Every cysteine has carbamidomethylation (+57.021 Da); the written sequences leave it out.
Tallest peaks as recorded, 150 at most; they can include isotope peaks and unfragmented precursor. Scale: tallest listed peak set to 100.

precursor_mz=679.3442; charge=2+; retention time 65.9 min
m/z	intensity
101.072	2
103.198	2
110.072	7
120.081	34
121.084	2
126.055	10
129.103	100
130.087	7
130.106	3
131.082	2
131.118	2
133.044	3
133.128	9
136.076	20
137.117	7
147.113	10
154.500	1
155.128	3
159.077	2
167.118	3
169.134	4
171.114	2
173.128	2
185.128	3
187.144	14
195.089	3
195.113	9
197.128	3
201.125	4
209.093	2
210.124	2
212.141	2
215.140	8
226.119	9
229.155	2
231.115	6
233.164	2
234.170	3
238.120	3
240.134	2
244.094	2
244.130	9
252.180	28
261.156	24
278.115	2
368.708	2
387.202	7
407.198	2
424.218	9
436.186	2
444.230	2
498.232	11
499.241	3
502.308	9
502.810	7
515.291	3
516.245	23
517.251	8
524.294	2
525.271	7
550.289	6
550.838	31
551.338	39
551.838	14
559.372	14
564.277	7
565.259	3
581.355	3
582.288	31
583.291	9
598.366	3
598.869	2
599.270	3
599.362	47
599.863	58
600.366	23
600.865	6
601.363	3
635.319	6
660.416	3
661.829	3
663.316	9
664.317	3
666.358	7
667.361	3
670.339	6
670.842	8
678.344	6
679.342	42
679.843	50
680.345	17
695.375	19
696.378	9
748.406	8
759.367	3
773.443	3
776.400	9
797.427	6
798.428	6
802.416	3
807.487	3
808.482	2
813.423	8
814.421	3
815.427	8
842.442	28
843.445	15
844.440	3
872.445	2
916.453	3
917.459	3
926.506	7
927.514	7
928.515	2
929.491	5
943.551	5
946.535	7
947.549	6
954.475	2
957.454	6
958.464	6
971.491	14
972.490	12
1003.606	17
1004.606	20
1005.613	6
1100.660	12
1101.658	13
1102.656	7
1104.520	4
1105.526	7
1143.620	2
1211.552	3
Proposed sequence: (pyro)-QFKEFLGTYNK, probability 99%
Mods: cyclisation to pyroglutamate on the N-terminus | Elemental formula: C65H92N14O18 | Calculated mass: 1356.6714 Da | Precursor error: +1.8 ppm | Explained intensity: 48% | Bonds covered: 9 of 10 | Taxon: Homo sapiens | Precursor neutral mass: 1356.674 Da | Residues whose order the peaks leave open: Q1-F2
Fragment annotation: 101.072 (imm(Q)), 120.081 (imm(F)), 121.084 (imm(F) iso1), 129.103 (y1-18), 130.087 (y1-17), 130.106 (y1-18 iso1), 136.076 (imm(Y)), 147.113 (y1), 231.115 (a2), 244.130 (y2-17), 261.156 (y2), 387.202 (b3), 407.198 (y3-17), 424.218 (y3), 436.186 (int. GTYN), 498.232 (b4-18), 516.245 (b4), 517.251 (b4 iso1), 525.271 (y4), 550.289 (y9^2), 564.277 (y5-18), 565.259 (y5-17), 582.288 (y5), 583.291 (y5 iso1), 635.319 (a5), 663.316 (b5), 664.317 (b5 iso1), 670.339 (precursor-18^2), 670.842 (precursor-17^2), 679.342 (precursor^2), 679.843 (precursor^2 iso1), 680.345 (precursor^2 iso2), 695.375 (y6), 696.378 (y6 iso1), 748.406 (a6), 759.367 (b6-17), 776.400 (b6), 842.442 (y7), 843.445 (y7 iso1), 916.453 (b8-18), 917.459 (b8-18 iso1), 971.491 (y8), 972.490 (y8 iso1)

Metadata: Biological source: Homo sapiens. Sample details: extract: whole proteome; method: triplex SILAC (light/medium/heavy), basic reversed-phase fractionation, Q Exactive; silac mix: light DMSO, medium lenalidomide 1 uM, heavy lenalidomide 10 uM; fraction: 12. Protein digestion was performed with trypsin. These are HCD spectra.